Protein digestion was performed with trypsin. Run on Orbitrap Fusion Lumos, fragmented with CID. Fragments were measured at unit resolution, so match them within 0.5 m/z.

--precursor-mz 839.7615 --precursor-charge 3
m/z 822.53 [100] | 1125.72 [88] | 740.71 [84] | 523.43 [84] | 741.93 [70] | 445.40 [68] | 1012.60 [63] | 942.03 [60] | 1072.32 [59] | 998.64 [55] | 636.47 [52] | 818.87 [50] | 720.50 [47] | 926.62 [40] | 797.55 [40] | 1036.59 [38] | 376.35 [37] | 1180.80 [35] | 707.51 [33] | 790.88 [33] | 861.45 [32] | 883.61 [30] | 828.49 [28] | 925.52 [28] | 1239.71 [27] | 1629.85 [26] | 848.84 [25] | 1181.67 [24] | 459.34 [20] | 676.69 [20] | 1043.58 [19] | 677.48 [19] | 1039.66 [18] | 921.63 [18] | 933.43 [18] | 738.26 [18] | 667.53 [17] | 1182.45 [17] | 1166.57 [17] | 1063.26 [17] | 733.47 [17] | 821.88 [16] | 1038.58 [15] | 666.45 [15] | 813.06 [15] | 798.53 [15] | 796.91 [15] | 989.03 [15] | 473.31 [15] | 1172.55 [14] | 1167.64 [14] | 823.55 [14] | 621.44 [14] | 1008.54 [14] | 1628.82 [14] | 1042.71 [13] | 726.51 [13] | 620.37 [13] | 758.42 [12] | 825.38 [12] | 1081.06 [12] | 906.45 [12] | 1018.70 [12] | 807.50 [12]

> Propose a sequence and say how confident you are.
(tmt)-QYRPDMMSLQIQMYQLSR, probability 0.99

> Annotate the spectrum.
m/z 445.40: b(5)++
m/z 666.45: y(5)
m/z 667.53: b(9)-H2O++
m/z 676.69: b(9)++
m/z 740.71: b(10)++
m/z 796.91: b(11)++
m/z 925.52: y(7)
m/z 926.62: b(13)++
m/z 1038.58: y(8)
m/z 1063.26: b(15)-H2O++
m/z 1072.32: b(15)++
m/z 1166.57: y(9)
m/z 1167.64: y(9) isotope
m/z 1172.55: b(17)++
m/z 1628.82: y(13)

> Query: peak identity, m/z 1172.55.
That peak, m/z 1172.55, is b(17)++: the first 17 residues (QYRPDMMSLQIQMYQLS), charge 2+.